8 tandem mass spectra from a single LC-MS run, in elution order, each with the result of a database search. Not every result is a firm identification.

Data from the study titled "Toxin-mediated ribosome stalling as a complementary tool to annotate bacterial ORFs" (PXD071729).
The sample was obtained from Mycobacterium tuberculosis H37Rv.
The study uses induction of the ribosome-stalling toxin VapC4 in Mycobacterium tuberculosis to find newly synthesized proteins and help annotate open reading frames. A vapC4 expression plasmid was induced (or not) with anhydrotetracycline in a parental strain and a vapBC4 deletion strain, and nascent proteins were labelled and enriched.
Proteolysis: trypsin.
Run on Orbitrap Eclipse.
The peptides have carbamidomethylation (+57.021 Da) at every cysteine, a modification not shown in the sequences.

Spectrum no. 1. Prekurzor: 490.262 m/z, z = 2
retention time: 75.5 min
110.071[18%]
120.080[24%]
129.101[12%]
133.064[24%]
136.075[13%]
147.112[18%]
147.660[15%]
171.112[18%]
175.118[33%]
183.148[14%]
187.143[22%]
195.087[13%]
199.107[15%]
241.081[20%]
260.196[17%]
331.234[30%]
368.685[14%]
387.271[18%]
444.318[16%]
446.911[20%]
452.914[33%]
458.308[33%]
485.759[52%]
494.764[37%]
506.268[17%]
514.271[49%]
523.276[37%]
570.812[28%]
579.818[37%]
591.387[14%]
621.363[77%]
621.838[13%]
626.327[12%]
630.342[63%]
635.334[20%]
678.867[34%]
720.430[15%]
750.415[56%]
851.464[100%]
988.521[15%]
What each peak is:
147.112,y1
260.196,y2
331.234,y3
444.318,y4
591.387,y5
720.430,y6
129.101,y1-H2O
241.081,b2-H2O
120.080,immonium F
Call: EEEFLALK at M+1
Confidence: 90%
Modifications: none
Bond coverage: 6 of 7
Protein: Oxidoreductase (Rv0306, O07233)

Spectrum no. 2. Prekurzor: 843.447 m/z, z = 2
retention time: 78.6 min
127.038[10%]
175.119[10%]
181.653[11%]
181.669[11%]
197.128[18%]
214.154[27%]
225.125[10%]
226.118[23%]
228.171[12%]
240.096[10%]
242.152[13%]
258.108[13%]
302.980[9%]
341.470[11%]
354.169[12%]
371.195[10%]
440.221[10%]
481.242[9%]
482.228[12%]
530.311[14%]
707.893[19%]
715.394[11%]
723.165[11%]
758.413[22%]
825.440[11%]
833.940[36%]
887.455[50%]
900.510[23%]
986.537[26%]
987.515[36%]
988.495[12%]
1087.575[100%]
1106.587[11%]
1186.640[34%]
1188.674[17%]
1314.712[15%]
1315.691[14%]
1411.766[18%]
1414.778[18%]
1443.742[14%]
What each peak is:
175.119,y1
530.311,y5
758.413,y7
887.455,y8
986.537,y9
1087.575,y10
1186.640,y11
1314.712,y12
1443.742,y13
242.152,b2
371.195,b3
225.125,b2-NH3
354.169,b3-NH3
481.242,b4-H2O
482.228,b4-NH3
214.154,a2
833.940,p-H2O^2
240.096,internal EQ-H2O
258.108,internal EQ
Call: QIEQVTVEEVNAVAR at M+1
Confidence: 99%
Modifications: none
Bond coverage: 9 of 14
Protein: Uncharacterized zinc protease Rv2782c (Rv2782c, P9WHT5)

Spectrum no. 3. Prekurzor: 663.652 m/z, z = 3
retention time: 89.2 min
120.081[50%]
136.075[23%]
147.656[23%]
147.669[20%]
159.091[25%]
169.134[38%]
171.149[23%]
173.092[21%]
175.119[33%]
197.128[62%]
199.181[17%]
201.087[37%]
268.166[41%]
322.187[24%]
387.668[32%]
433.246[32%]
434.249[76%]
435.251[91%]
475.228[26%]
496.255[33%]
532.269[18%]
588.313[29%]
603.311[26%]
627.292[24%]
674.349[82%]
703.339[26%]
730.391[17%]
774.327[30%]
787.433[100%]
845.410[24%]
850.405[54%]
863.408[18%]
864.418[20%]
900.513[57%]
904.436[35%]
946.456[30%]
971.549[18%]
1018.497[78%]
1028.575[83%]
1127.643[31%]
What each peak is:
175.119,y1
603.311,y5
674.349,y6
845.410,y8
946.456,y9
120.081,immonium F
136.075,immonium Y
Call: FQGFEVYTATNGAQ[Deamidated]ALDR
Confidence: 55%
Runners-up: FQGFEVYTATN[Deamidated]GAQALDR [15%]
Positional isomers that this scan does not fully resolve.

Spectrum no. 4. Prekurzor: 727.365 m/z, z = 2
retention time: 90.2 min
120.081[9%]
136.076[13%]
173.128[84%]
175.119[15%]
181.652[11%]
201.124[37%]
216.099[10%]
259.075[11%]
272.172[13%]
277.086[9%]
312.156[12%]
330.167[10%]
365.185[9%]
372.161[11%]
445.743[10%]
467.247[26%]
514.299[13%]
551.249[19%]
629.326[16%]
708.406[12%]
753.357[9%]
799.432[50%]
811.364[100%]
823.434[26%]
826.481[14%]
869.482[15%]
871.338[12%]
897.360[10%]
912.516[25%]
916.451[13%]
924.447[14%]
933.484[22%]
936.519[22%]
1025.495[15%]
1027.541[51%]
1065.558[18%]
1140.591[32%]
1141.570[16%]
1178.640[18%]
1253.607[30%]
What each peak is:
365.185,y2
551.249,y4
811.364,y6
924.447,y7
1025.495,y8
1253.607,y10
201.124,b2
173.128,a2
312.156,internal LDT-H2O
330.167,internal LDT
136.076,immonium Y
Call: TVLDTLPYGEW[Dioxidation]K
Confidence: 90%
Modifications: dioxidation on W11
Bond coverage: 6 of 11
Protein: ESX-5 secretion-associated protein EspG5 (espG5, O53943)

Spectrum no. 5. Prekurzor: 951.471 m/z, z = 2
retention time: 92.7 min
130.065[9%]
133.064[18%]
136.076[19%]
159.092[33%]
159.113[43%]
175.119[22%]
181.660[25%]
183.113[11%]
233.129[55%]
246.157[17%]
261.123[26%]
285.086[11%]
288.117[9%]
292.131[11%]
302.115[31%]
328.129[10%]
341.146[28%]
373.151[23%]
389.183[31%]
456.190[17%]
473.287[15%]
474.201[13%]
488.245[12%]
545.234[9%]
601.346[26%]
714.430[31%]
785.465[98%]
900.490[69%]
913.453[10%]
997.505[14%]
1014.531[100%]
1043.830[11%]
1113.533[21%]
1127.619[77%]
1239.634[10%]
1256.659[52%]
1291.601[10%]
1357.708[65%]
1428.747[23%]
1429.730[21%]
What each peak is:
175.119,y1
246.157,y2
473.287,y4
601.346,y5
714.430,y6
785.465,y7
900.490,y8
1014.531,y9
1127.619,y10
1256.659,y11
1357.708,y12
1428.747,y13
302.115,b2
373.151,b3
474.201,b4
545.234,b5
997.505,y9-NH3
1239.634,y11-NH3
456.190,b4-H2O
288.117,internal DAT
159.092,immonium W
Call: WDATATELNN[Deamidated]ALQNLAR
Confidence: 99%
Modifications: deamidation on N10
Bond coverage: 14 of 16
Protein: 6 kDa early secretory antigenic target (esxA, P9WNK7)

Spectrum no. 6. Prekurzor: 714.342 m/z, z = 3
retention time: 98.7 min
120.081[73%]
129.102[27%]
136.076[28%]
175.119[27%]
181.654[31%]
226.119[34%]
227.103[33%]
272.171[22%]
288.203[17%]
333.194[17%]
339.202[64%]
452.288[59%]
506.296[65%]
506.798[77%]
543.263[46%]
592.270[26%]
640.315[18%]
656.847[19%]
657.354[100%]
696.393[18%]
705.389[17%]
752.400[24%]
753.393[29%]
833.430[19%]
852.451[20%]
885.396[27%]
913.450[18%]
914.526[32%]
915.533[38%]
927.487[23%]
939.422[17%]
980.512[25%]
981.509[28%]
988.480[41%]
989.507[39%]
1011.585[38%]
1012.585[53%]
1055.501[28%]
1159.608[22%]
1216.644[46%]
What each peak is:
175.119,y1
592.270,y4
988.480,y8
543.263,y9^2
885.396,b7
1055.501,b9
120.081,immonium F
Call: AFDEVHWVAPPEAVWACR at M+1
Confidence: 85%
Modifications: only the fixed ones
Bond coverage: 5 of 17
Protein: S-sulfocysteine synthase (cysK2, Q79FV4)

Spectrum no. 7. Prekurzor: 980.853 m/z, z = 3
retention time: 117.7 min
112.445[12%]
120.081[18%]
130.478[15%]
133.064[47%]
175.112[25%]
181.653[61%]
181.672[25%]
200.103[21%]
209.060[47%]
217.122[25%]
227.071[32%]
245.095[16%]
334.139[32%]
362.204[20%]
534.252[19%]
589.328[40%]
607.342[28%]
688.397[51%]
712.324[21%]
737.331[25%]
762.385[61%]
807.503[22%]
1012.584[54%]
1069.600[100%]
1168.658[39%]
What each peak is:
362.204,y3
589.328,y5
688.397,y6
1012.584,y9
1069.600,y10
1168.658,y11
334.139,b3
762.385,b7
200.103,internal AQ
607.342,internal PALPLD
120.081,immonium F
Call: FADFPALPLDPSAMVAQVGPQVVNINTK at M+1
Confidence: 90%
Modifications: none
Bond coverage: 8 of 27
Protein: Serine protease, putative (MT0133, L7N4F0)

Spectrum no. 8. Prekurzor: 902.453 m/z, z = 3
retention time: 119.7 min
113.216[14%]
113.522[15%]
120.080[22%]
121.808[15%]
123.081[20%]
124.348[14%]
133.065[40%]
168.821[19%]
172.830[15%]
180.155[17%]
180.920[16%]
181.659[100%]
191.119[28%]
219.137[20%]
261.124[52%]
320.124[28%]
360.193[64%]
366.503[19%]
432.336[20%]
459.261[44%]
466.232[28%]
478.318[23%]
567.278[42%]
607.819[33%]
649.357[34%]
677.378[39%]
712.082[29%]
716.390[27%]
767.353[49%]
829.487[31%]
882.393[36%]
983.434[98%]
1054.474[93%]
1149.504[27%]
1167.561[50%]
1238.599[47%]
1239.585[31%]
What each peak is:
466.232,y3
567.278,y4
767.353,y6
882.393,y7
983.434,y8
1054.474,y9
1167.561,y10
1238.599,y11
677.378,b6
191.119,a2
261.124,internal PY
320.124,internal TW[Dioxidation]
360.193,internal PYV
459.261,internal PYVV
120.080,immonium F
Call: AFPYVVVTGIAM[Oxidation]TTALATDAETTW[Dioxidation]K
Confidence: 40%